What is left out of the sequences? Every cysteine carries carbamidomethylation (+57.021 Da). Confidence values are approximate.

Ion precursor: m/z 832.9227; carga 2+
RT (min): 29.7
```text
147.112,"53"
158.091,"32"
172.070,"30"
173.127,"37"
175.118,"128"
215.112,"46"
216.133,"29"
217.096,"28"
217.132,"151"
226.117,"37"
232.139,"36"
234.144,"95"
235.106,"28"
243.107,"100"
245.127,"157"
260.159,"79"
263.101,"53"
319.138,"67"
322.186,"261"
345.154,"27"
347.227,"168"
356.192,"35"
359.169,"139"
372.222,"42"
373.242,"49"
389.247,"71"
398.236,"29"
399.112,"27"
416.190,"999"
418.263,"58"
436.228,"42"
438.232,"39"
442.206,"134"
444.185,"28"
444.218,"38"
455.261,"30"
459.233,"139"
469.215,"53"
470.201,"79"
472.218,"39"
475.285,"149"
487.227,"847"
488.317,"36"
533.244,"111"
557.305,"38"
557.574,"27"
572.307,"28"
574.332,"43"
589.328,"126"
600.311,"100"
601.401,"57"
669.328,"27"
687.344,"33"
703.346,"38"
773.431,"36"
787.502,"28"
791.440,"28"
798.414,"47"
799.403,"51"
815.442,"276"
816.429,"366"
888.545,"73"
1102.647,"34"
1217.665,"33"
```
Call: FDGQDDVTSVIVNKK
Match probability: 0.90
Calculated monoisotopic mass: 1663.8417 Da
Error: -6.5 ppm
Intensity explained: 8%
Bond coverage: 9 of 14
Protein's organism: Flavobacterium johnsoniae
Fragment ions:
y1: 147.112
a2: 235.106
b2: 263.101
y3-NH3: 372.222
y3: 389.247
y4: 488.317
y5: 601.401
y7: 787.502
y8: 888.545
y10: 1102.647
y11: 1217.665

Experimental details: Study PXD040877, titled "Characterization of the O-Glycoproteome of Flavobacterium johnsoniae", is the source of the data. Species sampled: Flavobacterium johnsoniae UW101. Sample details: strain: UW101; material: soluble fraction; extract: SDS-PAGE gel bands, trypsin digest. The protein sample was treated with trypsin for digestion. Acquired on Orbitrap Fusion Lumos.